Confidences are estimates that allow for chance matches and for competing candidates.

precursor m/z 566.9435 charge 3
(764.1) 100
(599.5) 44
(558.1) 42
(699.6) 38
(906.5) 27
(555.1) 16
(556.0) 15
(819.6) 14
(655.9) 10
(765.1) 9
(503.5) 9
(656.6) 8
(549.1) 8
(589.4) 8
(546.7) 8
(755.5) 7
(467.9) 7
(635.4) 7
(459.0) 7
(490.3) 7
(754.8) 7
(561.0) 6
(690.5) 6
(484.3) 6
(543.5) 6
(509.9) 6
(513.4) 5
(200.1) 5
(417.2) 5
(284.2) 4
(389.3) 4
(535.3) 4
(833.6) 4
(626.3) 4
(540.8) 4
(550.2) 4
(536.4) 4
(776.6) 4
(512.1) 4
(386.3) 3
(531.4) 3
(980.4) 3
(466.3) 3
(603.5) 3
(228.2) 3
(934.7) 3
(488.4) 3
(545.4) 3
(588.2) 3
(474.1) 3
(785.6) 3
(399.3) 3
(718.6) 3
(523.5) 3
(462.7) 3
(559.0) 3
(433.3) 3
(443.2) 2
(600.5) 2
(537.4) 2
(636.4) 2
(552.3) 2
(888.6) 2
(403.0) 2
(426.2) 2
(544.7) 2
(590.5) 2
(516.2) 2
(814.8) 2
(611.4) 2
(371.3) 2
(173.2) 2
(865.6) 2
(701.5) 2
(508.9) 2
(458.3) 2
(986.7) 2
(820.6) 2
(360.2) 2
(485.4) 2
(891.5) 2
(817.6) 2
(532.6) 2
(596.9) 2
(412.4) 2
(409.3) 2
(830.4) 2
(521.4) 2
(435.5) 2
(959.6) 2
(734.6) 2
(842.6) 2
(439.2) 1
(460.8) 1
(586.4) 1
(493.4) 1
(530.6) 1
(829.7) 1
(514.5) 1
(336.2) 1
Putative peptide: ATESISGETYGKDNVK
Chance of being right: 0.99
Mass error: -1.3 ppm
From protein: Alanine--tRNA ligase (alaS, O34526)
Residues: 256-271
Stretches of unproven order: A1-T2, G7-G11, K12-K16
Peak assignments: b6 at 589.4, b6 isotope at 590.5, y11 2+ at 599.5, y5 at 603.5, y12 2+ at 655.9, y13 2+ at 699.6, y14 2+ at 764.1, y8-H2O at 906.5

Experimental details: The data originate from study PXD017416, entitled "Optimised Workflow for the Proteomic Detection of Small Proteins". The sample was taken from Bacillus subtilis subsp. subtilis str. 168. Sample conditions: strain: 168 trp+; material: cells; extract: trypsin digest; method: LTQ Orbitrap Elite, CID. The enzyme used for digestion was trypsin. The data were collected using CID fragmentation. Fragment m/z values are accurate only to about 0.5.